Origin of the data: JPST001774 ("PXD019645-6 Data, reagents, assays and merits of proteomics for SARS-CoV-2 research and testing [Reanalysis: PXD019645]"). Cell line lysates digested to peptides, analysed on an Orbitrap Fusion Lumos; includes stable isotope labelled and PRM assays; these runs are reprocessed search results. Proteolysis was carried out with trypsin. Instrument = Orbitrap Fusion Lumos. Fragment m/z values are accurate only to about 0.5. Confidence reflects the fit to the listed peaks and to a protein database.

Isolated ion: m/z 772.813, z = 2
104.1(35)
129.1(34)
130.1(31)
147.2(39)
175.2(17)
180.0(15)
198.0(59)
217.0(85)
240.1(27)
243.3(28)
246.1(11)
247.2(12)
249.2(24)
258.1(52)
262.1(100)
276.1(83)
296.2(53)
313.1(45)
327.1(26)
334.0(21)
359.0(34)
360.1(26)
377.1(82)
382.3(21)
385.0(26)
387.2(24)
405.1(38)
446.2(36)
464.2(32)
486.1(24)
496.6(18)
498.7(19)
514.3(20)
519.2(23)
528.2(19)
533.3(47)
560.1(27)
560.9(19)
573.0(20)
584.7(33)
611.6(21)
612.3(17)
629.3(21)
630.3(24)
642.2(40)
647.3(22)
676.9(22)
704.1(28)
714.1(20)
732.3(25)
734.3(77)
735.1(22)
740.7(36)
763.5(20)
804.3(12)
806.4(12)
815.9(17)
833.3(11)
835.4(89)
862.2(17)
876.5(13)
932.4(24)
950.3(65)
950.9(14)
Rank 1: M(ox)NDSMDTSNKEEK [0.99]
Elemental formula: C58H97N17O28S2 | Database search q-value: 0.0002
Peak annotations:
- 104.1: imm(M)
- 129.1: y1-H2O
- 147.2: y1
- 262.1: b2
- 276.1: y2
- 377.1: b3
- 405.1: y3
- 446.2: b4-H2O
- 464.2: b4
- 533.3: y4
- 584.7: y10²⁺
- 630.3: y5-NH3
- 642.2: y11²⁺
- 647.3: y5
- 734.3: y6
- 835.4: y7
- 932.4: y8-H2O
- 950.3: y8